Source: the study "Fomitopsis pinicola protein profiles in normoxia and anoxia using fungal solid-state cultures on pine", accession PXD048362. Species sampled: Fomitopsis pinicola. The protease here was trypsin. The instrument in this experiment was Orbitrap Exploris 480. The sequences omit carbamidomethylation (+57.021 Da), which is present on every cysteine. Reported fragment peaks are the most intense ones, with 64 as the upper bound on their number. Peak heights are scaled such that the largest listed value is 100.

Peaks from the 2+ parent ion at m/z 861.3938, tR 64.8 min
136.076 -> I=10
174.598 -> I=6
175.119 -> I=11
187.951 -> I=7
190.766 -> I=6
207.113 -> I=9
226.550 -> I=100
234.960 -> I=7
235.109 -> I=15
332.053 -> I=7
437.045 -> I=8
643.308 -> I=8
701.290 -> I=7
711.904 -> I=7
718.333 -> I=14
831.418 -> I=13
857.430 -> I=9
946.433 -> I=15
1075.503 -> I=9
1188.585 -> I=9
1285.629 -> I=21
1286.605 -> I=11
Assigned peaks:
imm(Y): 136.076
y1: 175.119
a2: 207.113
b2: 235.109
y12^2+: 643.308
y7: 718.333
y8: 831.418
y9: 946.433
y10: 1075.503
y11: 1188.585
y12: 1285.629
Interpretation: YASDPLEDLSAGPACR
Chance of being right: 99%
Modifications: only the fixed ones | Monoisotopic mass: 1720.7726 Da | Precursor mass error: +0.2 ppm | Explained intensity: 43% | Bond coverage: 8 of 15 | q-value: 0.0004 | Protein match: D-xylose 1-dehydrogenase (NADP(+), D-xylono-1,5-lactone-forming) (FOMPIDRAFT_153473, S8G5G5) | Residues: 265-280 | Order taken from the database: Y1-A2, S3-D4, S10-C15